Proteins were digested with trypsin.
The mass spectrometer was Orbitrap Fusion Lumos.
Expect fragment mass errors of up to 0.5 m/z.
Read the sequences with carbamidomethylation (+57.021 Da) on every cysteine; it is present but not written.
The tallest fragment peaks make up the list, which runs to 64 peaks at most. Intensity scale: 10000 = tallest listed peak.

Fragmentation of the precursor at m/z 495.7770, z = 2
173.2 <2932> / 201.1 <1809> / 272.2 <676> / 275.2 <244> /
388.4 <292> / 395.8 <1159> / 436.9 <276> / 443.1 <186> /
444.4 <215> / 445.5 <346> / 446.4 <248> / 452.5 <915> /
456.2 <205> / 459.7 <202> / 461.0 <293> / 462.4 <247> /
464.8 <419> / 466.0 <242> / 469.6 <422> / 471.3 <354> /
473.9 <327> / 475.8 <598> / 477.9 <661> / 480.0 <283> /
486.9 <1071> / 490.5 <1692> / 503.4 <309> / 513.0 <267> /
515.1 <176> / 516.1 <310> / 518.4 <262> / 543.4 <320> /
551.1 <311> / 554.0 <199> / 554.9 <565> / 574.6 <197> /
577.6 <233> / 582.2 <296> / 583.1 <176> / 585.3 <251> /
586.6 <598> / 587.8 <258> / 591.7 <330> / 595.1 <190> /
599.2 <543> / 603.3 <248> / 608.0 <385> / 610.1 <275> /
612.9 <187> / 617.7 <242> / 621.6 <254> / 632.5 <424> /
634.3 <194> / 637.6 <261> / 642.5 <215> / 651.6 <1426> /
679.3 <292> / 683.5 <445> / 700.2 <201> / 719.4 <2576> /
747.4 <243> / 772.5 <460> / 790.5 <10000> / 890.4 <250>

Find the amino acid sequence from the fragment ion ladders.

Precursor m/z 495.7770, charge 2+, neutral mass 989.539 Da.

y ladder, read from the C-terminal end, beginning with water plus a proton (19.018):
y2 275.2: +256.2 = maybe K/Q + K/Q
y3 388.4: +113.2 = L/I
y4 503.4: +115.0 = D
y5 632.5: +129.1 = E
y6 719.4: +86.9 = S
y7 790.5: +71.1 = A
Difference between MH+ and the last y ion: 200.0 = a gap, perhaps A + E, or L/I + S, or T + V

Beginning at a proton (1.007), read the b ions from the N-terminus:
b2 201.1: +200.1 = a gap, perhaps A + E, or L/I + S, or T + V
b3 272.2: +71.1 = A
b ion 603.3: +331.1 = a gap of unknown composition
End of the b ladder to MH+ - H2O: 369.2 = a gap of unknown composition

What the steps support is (200.1 Da)ASEDL(256.2 Da); they leave the rest open. Mass does not tell L from I, so L stands for either.

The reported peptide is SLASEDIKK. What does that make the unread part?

- SL: calculated 200.116, observed 200.1
- KK: calculated 256.190, observed 256.2
Whole peptide: calculated 989.539 Da, measured 989.539.

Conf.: firm
Ions assigned:
* 173.2 = a2
* 201.1 = b2
* 272.2 = b3
* 275.2 = y2
* 388.4 = y3
* 395.8 = y7²⁺
* 452.5 = y8²⁺
* 486.9 = p-H2O²⁺
* 503.4 = y4
* 585.3 = b6-H2O
* 603.3 = b6
* 632.5 = y5
* 719.4 = y6
* 772.5 = y7-H2O
* 790.5 = y7